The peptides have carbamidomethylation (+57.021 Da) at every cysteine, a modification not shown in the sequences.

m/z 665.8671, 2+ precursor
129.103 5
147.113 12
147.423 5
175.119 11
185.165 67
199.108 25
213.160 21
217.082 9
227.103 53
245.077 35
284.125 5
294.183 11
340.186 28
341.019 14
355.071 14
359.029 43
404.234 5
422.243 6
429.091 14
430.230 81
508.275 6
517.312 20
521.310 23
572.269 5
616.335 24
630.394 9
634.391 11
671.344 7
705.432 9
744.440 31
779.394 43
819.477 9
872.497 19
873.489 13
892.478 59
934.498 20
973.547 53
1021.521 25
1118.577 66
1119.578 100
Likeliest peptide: LVPELYSVPADK
P(correct): 99%
Competing matches: -
Error: +1.2 ppm; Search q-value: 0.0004
Assigned peaks:
- 129.103: y1-H2O
- 147.113: y1
- 185.165: a2
- 213.160: b2
- 284.125: PAD internal
- 340.186: PEL internal
- 430.230: y4
- 616.335: y6
- 779.394: y7
- 892.478: y8
- 1021.521: y9
- 1118.577: y10

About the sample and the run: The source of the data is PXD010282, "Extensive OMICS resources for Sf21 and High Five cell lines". Species listed for the study: Spodoptera frugiperda and Trichoplusia ni. Sample details: strain: High Five; material: cells; extract: tryptic peptides, high pH reversed-phase prefractionated; method: MaxQuant Andromeda peak list, HCD FTMS. Cleaved with trypsin. Peaks come from MaxQuant's processed lists, in which most multiply charged fragments are given as 1+.